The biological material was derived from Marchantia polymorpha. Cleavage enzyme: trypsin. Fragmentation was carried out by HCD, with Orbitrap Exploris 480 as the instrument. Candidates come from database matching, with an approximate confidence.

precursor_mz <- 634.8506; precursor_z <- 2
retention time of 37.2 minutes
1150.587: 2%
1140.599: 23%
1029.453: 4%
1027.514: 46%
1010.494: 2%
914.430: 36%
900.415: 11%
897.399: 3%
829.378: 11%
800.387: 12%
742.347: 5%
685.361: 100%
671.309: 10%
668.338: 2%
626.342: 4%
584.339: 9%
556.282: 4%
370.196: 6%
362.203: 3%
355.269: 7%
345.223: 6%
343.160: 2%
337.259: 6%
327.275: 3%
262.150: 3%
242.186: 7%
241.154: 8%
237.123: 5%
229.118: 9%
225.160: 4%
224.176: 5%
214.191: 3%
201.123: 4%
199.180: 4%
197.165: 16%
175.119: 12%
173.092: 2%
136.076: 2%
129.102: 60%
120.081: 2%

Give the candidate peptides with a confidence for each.
KLINDPNEAVR
Match probability: 99%

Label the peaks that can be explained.
175.119: y1+ | 345.223: y3+ | 685.361: y6+ | 800.387: y7+ | 914.430: y8+ | 1027.514: y9+ | 1140.599: y10+ | 242.186: b2+ | 355.269: b3+ | 584.339: b5+ | 668.338: y6-NH3+ | 897.399: y8-NH3+ | 1010.494: y9-NH3+ | 224.176: b2-H2O+ | 225.160: b2-NH3+ | 337.259: b3-H2O+ | 214.191: a2+ | 327.275: a3+ | 626.342: prec-NH3++ | 343.160: internal-IND

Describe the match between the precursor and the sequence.
-1.4 ppm, based on a calculated m/z of 634.8515.

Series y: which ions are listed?
y1, y3, y6, y7, y8, y9 and y10.

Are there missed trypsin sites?
Yes, 1; the enzyme did not cut after K1.

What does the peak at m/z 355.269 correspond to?
The annotation at m/z 355.269 is b3+, which stands for the first 3 residues (KLI), charge 1+.